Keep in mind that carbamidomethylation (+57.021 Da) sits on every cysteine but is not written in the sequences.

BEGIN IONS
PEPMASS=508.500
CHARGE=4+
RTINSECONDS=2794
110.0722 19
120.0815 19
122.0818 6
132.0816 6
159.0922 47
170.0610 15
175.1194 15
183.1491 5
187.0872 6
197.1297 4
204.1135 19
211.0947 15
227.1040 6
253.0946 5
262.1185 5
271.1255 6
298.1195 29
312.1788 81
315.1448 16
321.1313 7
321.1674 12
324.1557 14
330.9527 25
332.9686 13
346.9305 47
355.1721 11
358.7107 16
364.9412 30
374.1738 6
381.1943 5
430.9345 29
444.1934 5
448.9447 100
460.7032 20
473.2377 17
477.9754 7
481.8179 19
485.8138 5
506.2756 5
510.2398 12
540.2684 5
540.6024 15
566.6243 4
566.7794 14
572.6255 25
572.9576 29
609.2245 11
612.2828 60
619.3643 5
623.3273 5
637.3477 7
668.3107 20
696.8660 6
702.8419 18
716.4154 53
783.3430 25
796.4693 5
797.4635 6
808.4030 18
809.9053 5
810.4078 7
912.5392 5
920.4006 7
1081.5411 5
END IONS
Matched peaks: 175.1194 -> y1, 312.1788 -> y2, 668.3107 -> y6, 783.3430 -> y7, 920.4006 -> y8, 460.7032 -> y8 2+, 510.2398 -> y9 2+, 566.7794 -> y10 2+, 623.3273 -> y11 2+, 696.8660 -> y12 2+, 809.9053 -> y14 2+, 540.2684 -> y14 3+, 572.6255 -> y15 3+, 315.1448 -> b2, 298.1195 -> b2-NH3, 324.1557 -> int. PPE, 374.1738 -> int. PEF, 110.0722 -> immonium H, 120.0815 -> immonium F, 159.0922 -> immonium W, 540.6024 -> y14 3+ isotope, 572.9576 -> y15 3+ isotope, 810.4078 -> y14 2+ isotope
ID: WQPPEFLLVHDSGPDHR at M+1
P(correct): 90%
Formula: C93H132N26O26 | Cleavages seen: 11 of 16 | Protein match: Protein SON (SON, P18583) | Protein positions: 2385-2401 | Stretches of unproven order: W1-Q2, P4-E5, S12-D15

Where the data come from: The analysed material came from Homo sapiens. The protease used was trypsin. Fragmentation type: HCD.